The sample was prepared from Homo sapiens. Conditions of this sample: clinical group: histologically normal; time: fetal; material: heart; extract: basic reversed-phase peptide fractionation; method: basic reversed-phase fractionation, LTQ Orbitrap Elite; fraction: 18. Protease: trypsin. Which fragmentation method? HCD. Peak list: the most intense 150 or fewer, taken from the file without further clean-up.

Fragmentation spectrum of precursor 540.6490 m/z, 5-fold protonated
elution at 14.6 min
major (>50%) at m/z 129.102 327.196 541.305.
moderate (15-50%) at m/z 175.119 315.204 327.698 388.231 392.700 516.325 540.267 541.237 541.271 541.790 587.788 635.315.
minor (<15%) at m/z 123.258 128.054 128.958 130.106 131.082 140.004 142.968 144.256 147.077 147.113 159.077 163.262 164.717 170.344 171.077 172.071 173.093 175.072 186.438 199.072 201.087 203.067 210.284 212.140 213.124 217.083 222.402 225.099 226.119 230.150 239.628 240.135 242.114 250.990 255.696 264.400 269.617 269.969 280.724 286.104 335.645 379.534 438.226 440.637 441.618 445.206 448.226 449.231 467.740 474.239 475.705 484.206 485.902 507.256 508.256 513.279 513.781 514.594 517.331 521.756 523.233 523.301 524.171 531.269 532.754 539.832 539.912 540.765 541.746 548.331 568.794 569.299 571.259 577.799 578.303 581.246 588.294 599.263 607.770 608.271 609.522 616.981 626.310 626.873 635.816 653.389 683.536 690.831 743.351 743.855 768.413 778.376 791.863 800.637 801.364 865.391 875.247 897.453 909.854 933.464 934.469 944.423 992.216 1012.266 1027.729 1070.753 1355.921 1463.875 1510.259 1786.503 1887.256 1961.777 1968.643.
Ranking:
1. TKKDDSHSAEDSEDEKEDHKNVR	near certain, 99%
Modified residues: none
Calculated mass: 2698.2067 Da
Precursor error: +0.7 ppm
Intensity explained: 31%
Bond coverage: 13 of 22
Protein: Nuclear ubiquitous casein and cyclin-dependent kinase substrate 1 (NUCKS1, Q9H1E3)
Protein positions: 68-90
Protein's organism: Homo sapiens
Observed mass: 2698.209 Da
Order not shown by the fragments: T1-K2, K3-H7, S8-A9, E10-D11, S12-E13, N21-V22
Explained peaks: 175.119 [y1+]; 212.140 [b2-H2O+]; 213.124 [b2-NH3+]; 230.150 [b2+]; 327.196 [y5++]; 327.698 [y5++ 13C]; 388.231 [y3+]; 513.279 [y8++]; 513.781 [y8++ 13C]; 516.325 [y4+]; 517.331 [y4+ 13C]; 568.794 [y9-H2O++]; 569.299 [y9-H2O++ 13C]; 577.799 [y9++]; 599.263 [b11-NH3++]; 607.770 [b11++]; 608.271 [b11++ 13C]; 626.310 [y10-H2O++]; 635.315 [y10++]; 635.816 [y10++ 13C]; 653.389 [y5+]; 690.831 [y11-H2O++]; 743.351 [y12++]; 743.855 [y12++ 13C]; 768.413 [y6+]; 791.863 [y13-H2O++]; 865.391 [y14++]; 897.453 [y7+]; 944.423 [y16++]